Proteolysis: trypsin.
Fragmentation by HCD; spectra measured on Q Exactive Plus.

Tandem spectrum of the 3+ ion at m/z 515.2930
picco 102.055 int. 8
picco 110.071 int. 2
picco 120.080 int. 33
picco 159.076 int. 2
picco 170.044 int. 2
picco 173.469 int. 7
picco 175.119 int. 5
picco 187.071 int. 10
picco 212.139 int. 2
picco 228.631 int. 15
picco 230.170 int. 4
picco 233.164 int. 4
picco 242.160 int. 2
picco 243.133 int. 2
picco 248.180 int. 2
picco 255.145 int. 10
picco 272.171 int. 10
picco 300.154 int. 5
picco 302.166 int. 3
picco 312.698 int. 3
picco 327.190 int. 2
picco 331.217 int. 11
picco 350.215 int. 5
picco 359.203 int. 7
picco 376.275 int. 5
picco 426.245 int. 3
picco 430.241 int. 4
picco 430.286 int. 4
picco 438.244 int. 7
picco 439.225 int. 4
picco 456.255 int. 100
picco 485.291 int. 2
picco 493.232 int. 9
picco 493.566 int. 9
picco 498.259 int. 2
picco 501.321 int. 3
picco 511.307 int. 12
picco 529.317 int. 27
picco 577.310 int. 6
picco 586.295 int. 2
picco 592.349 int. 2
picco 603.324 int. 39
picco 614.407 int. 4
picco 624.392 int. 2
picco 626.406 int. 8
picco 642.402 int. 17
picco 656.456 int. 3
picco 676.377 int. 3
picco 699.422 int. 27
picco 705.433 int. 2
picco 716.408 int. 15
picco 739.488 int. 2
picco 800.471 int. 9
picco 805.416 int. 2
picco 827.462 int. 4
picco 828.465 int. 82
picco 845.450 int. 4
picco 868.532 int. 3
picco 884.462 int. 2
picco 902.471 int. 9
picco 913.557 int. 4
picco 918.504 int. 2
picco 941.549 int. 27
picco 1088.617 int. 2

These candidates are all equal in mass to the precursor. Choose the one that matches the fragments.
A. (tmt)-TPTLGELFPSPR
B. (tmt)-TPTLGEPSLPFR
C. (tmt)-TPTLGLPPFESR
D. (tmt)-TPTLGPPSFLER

Answer: A, (tmt)-TPTLGELFPSPR.

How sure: 0.99
Ions assigned: {"y1": 175.119, "y2": 272.171, "y3": 359.203, "y4": 456.255, "y4++": 228.631, "y5": 603.324, "y5++": 302.166, "y6": 716.408, "y7": 845.450, "y8": 902.471, "b1": 331.217, "b3": 529.317, "b4": 642.402, "b5": 699.422, "b6": 828.465, "b7": 941.549, "b8": 1088.617, "y2-NH3": 255.145, "y4-H2O": 438.244, "y4-NH3": 439.225, "y5-NH3": 586.295, "y8-H2O": 884.462, "b3-H2O": 511.307, "b4-H2O": 624.392, "a3": 501.321, "a4": 614.407, "a6": 800.471, "a7": 913.557, "GE-CO internal": 159.076, "GE internal": 187.071, "EL internal": 243.133, "LGE internal": 300.154, "immonium E": 102.055, "immonium F": 120.080, "intact tag": 230.170}